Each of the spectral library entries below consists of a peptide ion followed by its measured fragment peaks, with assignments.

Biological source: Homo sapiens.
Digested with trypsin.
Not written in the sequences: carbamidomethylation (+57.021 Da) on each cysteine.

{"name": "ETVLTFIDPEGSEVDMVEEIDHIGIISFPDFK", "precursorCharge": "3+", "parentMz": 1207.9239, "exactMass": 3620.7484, "masses": [3179.523, 3078.477, 2930.438, 2818.332, 2783.440, 2703.308, 2685.325, 1964.982, 1761.883, 1760.918, 1631.853, 1502.780, 1501.804, 1467.205, 1457.701, 1393.702, 1390.773, 1388.749, 1363.694, 1326.018, 1315.604, 1314.664, 1273.692, 1261.660, 1240.108, 1226.666, 1206.072, 1183.940, 1183.624, 1179.628, 1136.625, 1023.559, 853.452, 786.443, 740.364, 726.373, 714.296, 691.374, 673.360, 655.350, 653.338, 615.228, 599.275, 560.273, 544.300, 542.262, 526.290, 508.275, 506.265, 477.236, 443.255, 413.211, 397.249, 366.141, 344.202, 330.168, 312.158, 296.199, 294.185, 249.127, 230.150, 215.140, 213.088, 173.129], "heights": [11, 14, 17, 35, 9, 100, 12, 3, 3, 4, 4, 3, 3, 5, 3, 3, 5, 24, 3, 4, 4, 3, 12, 3, 3, 3, 4, 4, 2, 4, 7, 10, 4, 4, 15, 3, 8, 4, 13, 6, 4, 3, 3, 4, 7, 6, 13, 5, 15, 3, 3, 3, 5, 3, 3, 15, 15, 3, 7, 4, 2, 4, 7, 3], "ion": ["y28", "y27", "", "y25", "", "y24", "y24-H2O", "", "", "", "", "", "y13", "", "y26-NH3(2+)", "", "", "y12", "", "", "", "", "y11", "", "", "", "", "", "", "", "y10", "y9", "y7", "b7-H2O", "y6", "", "", "b6", "b6-H2O", "", "y5", "", "PEGSEV internal", "", "b5", "", "b5-H2O", "", "y4", "TFID internal", "b4", "", "", "", "", "b3", "b3-H2O", "", "y2", "TF internal", "", "LT internal", "b2-H2O", ""]}
Probability correct: 0.99

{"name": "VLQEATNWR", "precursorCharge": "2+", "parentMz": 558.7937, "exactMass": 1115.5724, "masses": [1232.640, 1051.486, 1035.719, 1017.500, 915.431, 904.430, 888.438, 886.420, 870.384, 825.386, 824.396, 778.358, 776.372, 775.367, 759.481, 758.328, 677.324, 647.325, 639.274, 576.290, 574.336, 550.268, 475.247, 470.260, 371.198, 361.199, 353.411, 341.222, 326.321, 323.563, 290.148, 264.135, 258.110, 251.742, 242.152, 241.082, 240.100, 229.119, 213.162, 213.087, 212.106, 201.125, 185.166, 178.564, 175.120, 173.130], "heights": [18, 12, 4, 17, 4, 100, 41, 72, 9, 6, 10, 4, 76, 16, 4, 7, 6, 59, 13, 23, 8, 4, 8, 4, 5, 6, 3, 7, 3, 4, 5, 10, 10, 3, 14, 4, 6, 20, 15, 6, 3, 22, 42, 3, 22, 10], "ion": ["", "", "", "y8", "", "y7", "", "y7-H2O", "", "", "", "", "y6", "", "", "", "", "y5", "", "y4", "", "", "y3", "b4", "", "y2", "", "b3", "", "", "", "", "QE internal", "", "LQ internal", "", "QE-H2O internal", "", "b2", "", "", "", "a2", "", "y1", ""]}
Probability correct: 0.99